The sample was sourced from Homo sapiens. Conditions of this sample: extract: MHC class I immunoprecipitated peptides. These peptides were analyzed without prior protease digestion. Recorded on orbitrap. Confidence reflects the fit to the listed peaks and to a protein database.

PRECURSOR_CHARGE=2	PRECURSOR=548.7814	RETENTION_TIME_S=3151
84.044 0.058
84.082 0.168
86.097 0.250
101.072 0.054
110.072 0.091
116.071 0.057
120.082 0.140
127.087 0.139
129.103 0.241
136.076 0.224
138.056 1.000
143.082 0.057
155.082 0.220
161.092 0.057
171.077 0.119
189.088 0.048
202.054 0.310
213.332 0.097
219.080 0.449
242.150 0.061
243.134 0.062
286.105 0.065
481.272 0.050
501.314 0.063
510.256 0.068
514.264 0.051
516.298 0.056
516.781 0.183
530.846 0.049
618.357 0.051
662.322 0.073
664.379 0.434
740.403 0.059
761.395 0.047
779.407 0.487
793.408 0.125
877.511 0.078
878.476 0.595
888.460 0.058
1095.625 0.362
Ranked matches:
#1 AM[Oxidation]VDYQRVV (0.90)
Taxon: Homo sapiens
Measured neutral mass: 1095.548 Da
Residues whose order the peaks leave open: A1-M2, Q6-V9
Peak identities: 84.044 (imm(Q-NH3)) | 101.072 (imm(Q)) | 136.076 (imm(Y)) | 155.082 (b2-CH4SO) | 219.080 (b2) | 501.314 (y4) | 516.781 (prec-CH4SO++) | 664.379 (y5) | 761.395 (y6-H2O) | 779.407 (y6) | 878.476 (y7)